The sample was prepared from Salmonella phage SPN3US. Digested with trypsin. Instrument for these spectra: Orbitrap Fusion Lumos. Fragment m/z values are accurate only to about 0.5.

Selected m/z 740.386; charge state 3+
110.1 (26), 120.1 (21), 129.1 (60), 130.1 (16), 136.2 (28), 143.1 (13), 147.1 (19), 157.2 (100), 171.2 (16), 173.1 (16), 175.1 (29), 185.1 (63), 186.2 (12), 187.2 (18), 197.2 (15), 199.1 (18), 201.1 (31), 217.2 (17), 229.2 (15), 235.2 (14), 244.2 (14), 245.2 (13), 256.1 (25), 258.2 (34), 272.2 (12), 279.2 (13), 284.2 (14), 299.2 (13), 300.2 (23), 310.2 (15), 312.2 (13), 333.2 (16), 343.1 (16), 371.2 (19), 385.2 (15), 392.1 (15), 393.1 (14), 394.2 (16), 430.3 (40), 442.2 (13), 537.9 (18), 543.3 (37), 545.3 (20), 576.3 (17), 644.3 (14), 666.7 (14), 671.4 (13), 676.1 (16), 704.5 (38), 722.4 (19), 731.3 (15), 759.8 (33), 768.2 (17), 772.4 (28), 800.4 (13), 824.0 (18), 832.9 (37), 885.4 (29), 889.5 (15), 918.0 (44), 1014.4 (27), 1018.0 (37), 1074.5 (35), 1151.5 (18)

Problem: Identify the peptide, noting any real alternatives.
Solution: AIAEGLEQGGAAHEIQVDAALR
Estimated probability: 0.99

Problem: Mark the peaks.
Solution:
y1 175.1
y4 430.3
y5 545.3
y6 644.3
y7 772.4
y8 885.4
y9 1014.4
y10 1151.5
y10^2+ 576.3
y13^2+ 676.1
y14^2+ 704.5
y15^2+ 768.2
y16^2+ 832.9
y17^2+ 889.5
y18^2+ 918.0
y20^2+ 1018.0
y21^2+ 1074.5
b2 185.1
b3 256.1
b4 385.2
b5 442.2
a2 or y1-18 157.2
imm. H 110.1

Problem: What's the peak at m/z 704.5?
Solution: mz=704.5; ion=y14^2+; description=the last 14 residues (GGAAHEIQVDAALR), charge 2+